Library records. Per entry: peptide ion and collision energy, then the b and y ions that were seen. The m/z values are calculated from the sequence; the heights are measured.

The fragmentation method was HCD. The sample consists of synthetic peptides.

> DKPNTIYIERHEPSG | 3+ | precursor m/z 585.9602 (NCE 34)
(163.071 17) [y2]
(244.129 26) [b2]
(260.124 100) [y3]
(341.182 3) [b3]
(341.667 2) [y6^2]
(389.167 4) [y4]
(406.188 2) [y7^2]
(462.730 3) [y8^2]
(526.226 2) [y5]
(544.262 9) [y9^2]
(556.273 10) [b5]
(600.804 5) [y10^2]
(651.328 10) [y11^2]
(669.357 4) [b6]
(682.327 14) [y6]
(684.357 6) [b11^2]
(708.349 20) [y12^2]
(748.878 18) [b12^2]
(756.876 86) [y13^2]
(811.369 29) [y7]
(832.420 3) [b7]
(924.453 34) [y8]
(1087.517 56) [y9]
(1200.601 12) [y10]
(1301.648 11) [y11]
(1415.691 6) [y12]

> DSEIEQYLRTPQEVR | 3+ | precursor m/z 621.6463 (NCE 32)
(175.119 9) [y1]
(203.066 14) [b2]
(274.187 18) [y2]
(314.674 1) [y5^2]
(332.109 17) [b3]
(443.249 9) [y7^2]
(445.193 3) [b4]
(499.791 10) [y8^2]
(531.289 1) [y4]
(581.322 22) [y9^2]
(628.341 9) [y5]
(645.352 40) [y10^2]
(709.873 100) [y11^2]
(729.389 4) [y6]
(766.415 70) [y12^2]
(830.936 33) [y13^2]
(874.452 2) [y14^2]

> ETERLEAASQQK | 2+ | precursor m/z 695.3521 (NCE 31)
(147.113 47) [y1]
(275.171 24) [y2]
(403.230 6) [y3]
(415.206 9) [b7^2]
(450.725 7) [b8^2]
(490.262 33) [y4]
(515.786 22) [y9^2]
(561.299 8) [y5]
(622.299 10) [b11^2]
(630.831 25) [y11^2]
(632.336 28) [y6]
(758.368 32) [b6]
(829.405 30) [b7]
(900.442 70) [b8]
(987.474 65) [b9]
(1115.533 100) [b10]
(1243.591 60) [b11]